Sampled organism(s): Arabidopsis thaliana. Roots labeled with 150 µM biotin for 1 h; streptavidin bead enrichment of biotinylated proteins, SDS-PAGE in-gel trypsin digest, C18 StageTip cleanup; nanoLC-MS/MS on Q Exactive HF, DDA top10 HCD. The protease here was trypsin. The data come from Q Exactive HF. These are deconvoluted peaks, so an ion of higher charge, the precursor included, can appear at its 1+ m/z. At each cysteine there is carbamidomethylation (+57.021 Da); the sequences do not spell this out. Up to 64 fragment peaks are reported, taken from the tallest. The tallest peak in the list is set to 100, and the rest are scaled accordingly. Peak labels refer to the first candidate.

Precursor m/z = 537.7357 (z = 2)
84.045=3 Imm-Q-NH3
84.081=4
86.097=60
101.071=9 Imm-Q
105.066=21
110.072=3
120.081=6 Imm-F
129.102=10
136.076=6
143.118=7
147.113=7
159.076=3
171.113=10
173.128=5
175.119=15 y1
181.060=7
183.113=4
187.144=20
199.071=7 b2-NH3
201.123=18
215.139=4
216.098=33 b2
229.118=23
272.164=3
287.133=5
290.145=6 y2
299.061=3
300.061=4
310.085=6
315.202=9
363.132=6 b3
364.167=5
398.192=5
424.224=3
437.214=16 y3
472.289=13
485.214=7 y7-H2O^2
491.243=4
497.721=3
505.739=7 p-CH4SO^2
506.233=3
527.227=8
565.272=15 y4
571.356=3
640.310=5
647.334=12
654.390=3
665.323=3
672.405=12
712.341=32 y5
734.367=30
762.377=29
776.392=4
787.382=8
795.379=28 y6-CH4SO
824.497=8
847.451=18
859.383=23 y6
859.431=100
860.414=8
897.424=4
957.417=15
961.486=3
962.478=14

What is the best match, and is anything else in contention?
SQM(+15.99)FQFDR (very high, 99%)

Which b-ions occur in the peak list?
b2 and b3.

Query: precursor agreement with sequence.
Computed m/z 537.7373, giving -3.0 ppm error.